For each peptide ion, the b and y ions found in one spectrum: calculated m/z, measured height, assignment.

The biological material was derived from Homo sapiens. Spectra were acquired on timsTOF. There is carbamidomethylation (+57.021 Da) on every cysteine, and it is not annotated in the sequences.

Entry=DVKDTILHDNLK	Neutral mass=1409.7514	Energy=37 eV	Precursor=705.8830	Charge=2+
#m/e,height,assignment
458.225,100,b4
489.267,71,y4
739.410,65,y6
260.197,50,y2
672.356,50,b6
852.494,50,y7
1196.663,47,y10
1151.569,44,b10
953.541,43,y8
1068.568,41,y9
785.440,39,b7
626.326,35,y5
1037.526,27,b9
374.240,23,y3
1264.653,21,b11
559.272,7,b5

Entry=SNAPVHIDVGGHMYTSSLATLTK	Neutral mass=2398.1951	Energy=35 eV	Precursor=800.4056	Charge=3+
#m/e,height,assignment
676.848,100,y12 2+
1064.049,80,y20 2+
840.917,79,y16 2+
897.459,61,y17 2+
658.314,59,b13 2+
921.525,59,y9
323.710,58,y6 2+
533.329,55,y5
969.462,52,b19 2+
462.292,50,y4
592.794,50,b12 2+
719.383,48,b7
965.988,48,y18 2+
739.846,46,b14 2+
833.886,45,b16 2+
273.119,44,b3
1019.986,44,b20 2+
361.245,41,y3
834.410,41,b8
733.445,35,y7
783.403,35,y15 2+
1084.589,35,y10
1099.567,34,y21 2+
1215.629,17,y11
646.413,16,y6
1047.522,15,b11
820.477,7,y8
1184.581,7,b12

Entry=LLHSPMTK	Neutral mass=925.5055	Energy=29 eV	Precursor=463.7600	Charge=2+
#m/e,height,assignment
813.429,100,y7
548.319,69,b5
476.254,65,y4
248.160,64,y2
563.286,62,y5
451.266,55,b4
700.345,52,y6
364.234,16,b3

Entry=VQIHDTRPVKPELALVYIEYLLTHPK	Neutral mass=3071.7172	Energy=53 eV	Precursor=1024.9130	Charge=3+
#m/e,height,assignment
1113.630,100,y9
980.554,63,b17 2+
595.356,63,y5
849.489,54,b15 2+
792.946,49,b14 2+
587.838,45,b10 2+
700.886,43,b12 2+
1174.669,42,b10
899.023,41,b16 2+
850.453,37,b7
757.428,32,b13 2+
1063.617,27,y18 2+
593.304,26,b5
1000.546,26,y8
1276.694,15,y10

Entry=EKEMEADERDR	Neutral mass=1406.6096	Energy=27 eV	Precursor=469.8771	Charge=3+
#m/e,height,assignment
575.743,100,y9 2+
288.148,52,y4 2+
381.180,51,y6 2+
511.222,35,y8 2+
445.702,32,y7 2+
639.791,31,y10 2+
833.335,22,b7
387.187,19,b3
761.354,15,y6
575.290,8,y4

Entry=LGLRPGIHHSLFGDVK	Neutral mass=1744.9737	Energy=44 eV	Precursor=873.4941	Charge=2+
#m/e,height,assignment
246.181,100,y2
902.473,72,y8
765.414,61,y7
565.298,54,y5
981.574,47,b9
707.456,45,b7
418.230,40,y4
844.515,10,b8

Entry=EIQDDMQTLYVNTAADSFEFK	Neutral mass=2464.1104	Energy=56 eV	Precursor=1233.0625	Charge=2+
#m/e,height,assignment
860.345,100,b7
570.292,71,y4
657.324,63,y5
1237.541,55,b10
772.351,49,y6
1015.473,48,y9
423.224,45,y3
1605.780,44,y14
732.287,43,b6
914.425,41,y8
601.246,39,b5
843.388,34,y7
1336.609,27,b11
961.393,24,b8
1228.584,20,y11
1391.648,16,y12
1074.477,7,b9
1129.516,5,y10

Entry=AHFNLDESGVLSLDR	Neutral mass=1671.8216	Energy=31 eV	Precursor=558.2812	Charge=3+
#m/e,height,assignment
603.346,100,y5
403.230,65,y3
846.468,61,y8
356.172,49,b3
490.262,46,y4
470.215,43,b4
827.368,37,b7
759.436,34,y7
583.299,30,b5
971.422,22,b9
702.414,17,y6
698.326,5,b6
1070.490,5,b10

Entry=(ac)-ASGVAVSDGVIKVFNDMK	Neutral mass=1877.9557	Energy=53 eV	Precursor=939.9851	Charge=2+
#m/e,height,assignment
357.177,100,b4
428.214,81,b5
881.455,80,y7
393.180,69,y3
753.360,60,y6
258.108,55,b3
278.153,51,y2
654.292,50,y5
1522.793,39,y14
1372.747,37,b14
507.223,34,y4
1225.679,29,b13
614.314,28,b7
786.363,27,b9
994.539,26,y8
1352.688,20,y12
1265.656,17,y11
1150.629,14,y10
527.282,12,b6

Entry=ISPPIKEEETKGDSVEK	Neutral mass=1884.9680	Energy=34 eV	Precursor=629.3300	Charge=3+
#m/e,height,assignment
634.304,100,y6
794.907,88,y14 2+
886.949,87,y16 2+
432.227,77,y8 2+
843.433,74,y15 2+
762.399,57,y7
462.256,49,y4
1378.670,45,y12
712.867,43,b13 2+
689.838,43,y12 2+
1250.575,39,y11
863.447,36,y8
1023.536,22,b9
894.493,21,b8
1124.583,21,b10
1121.532,9,y10